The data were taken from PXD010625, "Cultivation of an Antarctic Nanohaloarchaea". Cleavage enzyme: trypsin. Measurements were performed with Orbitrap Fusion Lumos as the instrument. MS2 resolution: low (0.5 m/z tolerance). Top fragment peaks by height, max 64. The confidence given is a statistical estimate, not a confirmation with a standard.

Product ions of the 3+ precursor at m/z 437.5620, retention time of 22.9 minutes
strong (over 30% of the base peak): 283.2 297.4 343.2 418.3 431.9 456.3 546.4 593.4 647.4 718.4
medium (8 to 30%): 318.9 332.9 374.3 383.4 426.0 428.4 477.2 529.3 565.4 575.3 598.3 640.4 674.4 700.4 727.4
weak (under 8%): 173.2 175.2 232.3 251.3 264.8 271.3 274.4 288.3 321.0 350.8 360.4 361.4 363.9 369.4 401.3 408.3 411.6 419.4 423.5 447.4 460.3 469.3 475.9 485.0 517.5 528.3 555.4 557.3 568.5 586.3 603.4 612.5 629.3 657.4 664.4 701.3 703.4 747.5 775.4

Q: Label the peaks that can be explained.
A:
175.2  y1+
232.3  y2+
297.4  b5++
332.9  b6++
343.2  b3+
374.3  b7-H2O++
383.4  b7++
401.3  y3-NH3+
418.3  y3+
419.4  y3+ isotope
428.4  y7++
431.9  prec-H2O+++
447.4  b8++
456.3  b4+
485.0  y8++
528.3  y4-H2O+
529.3  y4-NH3+
546.4  y4+
575.3  b5-H2O+
593.4  b5+
647.4  y5+
664.4  b6+
700.4  y6-H2O+
701.3  y6-H2O+ isotope
718.4  y6+
747.5  b7-H2O+

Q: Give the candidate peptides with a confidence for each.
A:
  ARDLHATQWGR (very high)

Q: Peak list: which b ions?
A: b3, b4, b5, b6, b7 and b8.

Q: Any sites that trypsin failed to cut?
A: Yes, 1: after R2.